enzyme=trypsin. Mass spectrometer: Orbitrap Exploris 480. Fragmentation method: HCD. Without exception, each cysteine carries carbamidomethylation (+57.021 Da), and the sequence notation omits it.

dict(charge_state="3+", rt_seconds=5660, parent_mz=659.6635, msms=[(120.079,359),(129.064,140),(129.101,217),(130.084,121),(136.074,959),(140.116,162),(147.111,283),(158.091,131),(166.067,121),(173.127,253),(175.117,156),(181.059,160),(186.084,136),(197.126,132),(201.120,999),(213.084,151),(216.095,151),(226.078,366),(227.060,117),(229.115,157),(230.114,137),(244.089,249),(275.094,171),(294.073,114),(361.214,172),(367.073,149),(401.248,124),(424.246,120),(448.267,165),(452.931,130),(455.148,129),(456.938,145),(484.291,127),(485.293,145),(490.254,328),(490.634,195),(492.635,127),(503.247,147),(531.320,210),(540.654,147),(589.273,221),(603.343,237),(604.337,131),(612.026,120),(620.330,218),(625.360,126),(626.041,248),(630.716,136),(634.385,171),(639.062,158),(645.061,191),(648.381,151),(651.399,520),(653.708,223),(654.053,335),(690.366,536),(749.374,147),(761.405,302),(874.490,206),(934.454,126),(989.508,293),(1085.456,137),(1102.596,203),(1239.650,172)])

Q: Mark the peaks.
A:
136.074  imm Y
690.366  y6
226.078  b2-H2O
490.254  y4
761.405  y7
989.508  y9
244.089  b2
603.343  y5
620.330  y11++
874.490  y8
1102.596  y10
361.214  y3
1239.650  y11
175.117  y1
216.095  a2
1085.456  b9-H2O
158.091  y1-NH3
227.060  b2-NH3

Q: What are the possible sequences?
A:
#1 ENYTVMHLDLASLESVR 99%